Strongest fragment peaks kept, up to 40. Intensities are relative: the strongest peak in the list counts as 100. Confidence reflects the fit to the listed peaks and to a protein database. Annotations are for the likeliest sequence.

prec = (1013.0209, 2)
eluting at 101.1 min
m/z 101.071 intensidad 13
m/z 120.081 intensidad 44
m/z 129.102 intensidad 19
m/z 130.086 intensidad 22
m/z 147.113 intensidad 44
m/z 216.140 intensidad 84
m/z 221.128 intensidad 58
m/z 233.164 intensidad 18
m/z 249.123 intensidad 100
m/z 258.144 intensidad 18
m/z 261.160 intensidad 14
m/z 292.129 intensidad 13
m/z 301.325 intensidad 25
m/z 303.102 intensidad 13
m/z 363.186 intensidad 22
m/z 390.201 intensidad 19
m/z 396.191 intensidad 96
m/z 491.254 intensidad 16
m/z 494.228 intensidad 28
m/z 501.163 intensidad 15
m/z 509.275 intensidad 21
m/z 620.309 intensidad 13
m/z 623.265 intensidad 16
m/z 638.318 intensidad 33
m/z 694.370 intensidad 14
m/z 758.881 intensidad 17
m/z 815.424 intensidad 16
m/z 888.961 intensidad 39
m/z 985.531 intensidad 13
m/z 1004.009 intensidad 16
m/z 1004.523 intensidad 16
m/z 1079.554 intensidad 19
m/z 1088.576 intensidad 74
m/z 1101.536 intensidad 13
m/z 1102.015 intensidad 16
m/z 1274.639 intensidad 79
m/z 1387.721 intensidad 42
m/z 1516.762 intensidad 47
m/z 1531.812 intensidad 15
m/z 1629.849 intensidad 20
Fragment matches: 120.081 [imm F], 129.102 [y1-H2O], 130.086 [y1-NH3], 147.113 [y1], 221.128 [a2], 233.164 [internal FI-CO], 249.123 [b2], 258.144 [y2-H2O], 261.160 [internal FI], 363.186 [y3], 390.201 [internal FIE], 396.191 [b3], 494.228 [y4], 509.275 [b4], 620.309 [b5-H2O], 623.265 [y5], 638.318 [b5], 694.370 [y12 2+], 758.881 [y13 2+], 815.424 [y14 2+], 888.961 [y15 2+], 1004.009 [precursor-H2O 2+], 1088.576 [y9], 1274.639 [y11], 1387.721 [y12], 1516.762 [y13], 1531.812 [b13], 1629.849 [y14]
Candidate sequences: {"TFFIEIGEPRLVEMSEK": 0.99}
Mods: none | Chemical formula: C92H145N21O28S | Calculated monoisotopic mass: 2024.0289 Da | Precursor mass error: -0.8 ppm | Explained intensity: 79% | Bonds covered: 10 of 16 | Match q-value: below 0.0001

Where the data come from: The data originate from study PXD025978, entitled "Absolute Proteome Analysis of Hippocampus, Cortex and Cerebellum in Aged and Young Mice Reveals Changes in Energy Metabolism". Sample origin: Mus musculus. Recorded for this sample: strain: C57BL/10J; extract: SDS lysate, MED FASP LysC and trypsin digest. Proteins were digested with trypsin. Peptides were fragmented with HCD and the spectra were recorded on Q Exactive HF.